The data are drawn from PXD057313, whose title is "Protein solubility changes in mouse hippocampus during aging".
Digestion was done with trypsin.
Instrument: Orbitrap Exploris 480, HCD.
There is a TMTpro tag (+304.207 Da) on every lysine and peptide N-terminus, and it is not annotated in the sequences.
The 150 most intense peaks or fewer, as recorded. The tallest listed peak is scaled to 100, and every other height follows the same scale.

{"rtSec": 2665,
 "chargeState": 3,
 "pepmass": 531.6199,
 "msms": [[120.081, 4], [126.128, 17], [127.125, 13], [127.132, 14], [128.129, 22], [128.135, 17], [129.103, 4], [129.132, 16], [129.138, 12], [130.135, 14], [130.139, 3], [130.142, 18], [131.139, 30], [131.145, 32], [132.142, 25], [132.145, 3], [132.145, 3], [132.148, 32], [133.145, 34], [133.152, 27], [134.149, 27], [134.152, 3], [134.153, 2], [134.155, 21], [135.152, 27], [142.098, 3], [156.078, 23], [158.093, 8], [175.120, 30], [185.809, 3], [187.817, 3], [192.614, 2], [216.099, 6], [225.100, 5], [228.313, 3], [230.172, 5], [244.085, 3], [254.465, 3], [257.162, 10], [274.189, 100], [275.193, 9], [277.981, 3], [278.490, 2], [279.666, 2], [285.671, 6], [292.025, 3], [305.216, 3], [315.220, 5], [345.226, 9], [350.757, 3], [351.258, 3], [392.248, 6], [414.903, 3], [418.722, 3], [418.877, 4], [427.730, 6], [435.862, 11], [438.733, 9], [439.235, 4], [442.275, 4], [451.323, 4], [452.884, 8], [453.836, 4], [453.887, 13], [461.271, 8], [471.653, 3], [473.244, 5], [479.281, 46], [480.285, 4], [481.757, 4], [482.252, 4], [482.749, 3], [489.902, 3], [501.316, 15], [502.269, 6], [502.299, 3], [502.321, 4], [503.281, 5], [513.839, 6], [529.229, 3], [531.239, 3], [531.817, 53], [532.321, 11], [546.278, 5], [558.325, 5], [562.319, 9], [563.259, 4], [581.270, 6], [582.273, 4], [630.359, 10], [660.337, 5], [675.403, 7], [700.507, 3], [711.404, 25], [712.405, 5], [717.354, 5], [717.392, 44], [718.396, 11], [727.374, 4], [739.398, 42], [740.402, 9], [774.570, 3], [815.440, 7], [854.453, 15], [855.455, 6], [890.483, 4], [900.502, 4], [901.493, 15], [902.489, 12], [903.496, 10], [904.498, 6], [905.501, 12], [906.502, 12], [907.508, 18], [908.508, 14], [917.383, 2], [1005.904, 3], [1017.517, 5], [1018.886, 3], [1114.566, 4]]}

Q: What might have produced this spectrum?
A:
1. SSPYHSQLDVR (confidence 0.99)

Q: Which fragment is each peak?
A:
- y1, 175.120
- y2, 274.189
- y4, 502.299
- y5, 630.359
- y6, 717.392
- y7, 854.453
- y7++, 427.730
- y8, 1017.517
- y9, 1114.566
- b1, 392.248
- b2, 479.281
- b4, 739.398
- b5++, 438.733
- b6++, 482.252
- b7++, 546.278
- b9++, 660.337
- y1-NH3, 158.093
- y2-NH3, 257.162
- y7-H2O++, 418.722
- b2-H2O, 461.271
- b3-H2O, 558.325
- b6-H2O++, 473.244
- a4, 711.404
- internal SQ, 216.099
- internal HS, 225.100
- cleaved tag, 305.216
- tag reporter, 126.128
- tag reporter, 127.125
- tag reporter, 127.132
- tag reporter, 128.129
- tag reporter, 128.135
- tag reporter, 129.132
- tag reporter, 129.138
- tag reporter, 130.135
- tag reporter, 130.139
- tag reporter, 130.142
- tag reporter, 131.139
- tag reporter, 131.145
- tag reporter, 132.142
- tag reporter, 132.145
- tag reporter, 132.145
- tag reporter, 132.148
- tag reporter, 133.145
- tag reporter, 133.152
- tag reporter, 134.149
- tag reporter, 134.152
- tag reporter, 134.153
- tag reporter, 134.155
- tag reporter, 135.152
- y2 13C, 275.193
- b5++ 13C, 439.235
- b2 13C, 480.285
- a4 13C, 712.405
- y6 13C, 718.396
- b4 13C, 740.402
- y7 13C, 855.455

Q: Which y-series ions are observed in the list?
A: y1, y2, y4, y5, y6, y7, y8 and y9.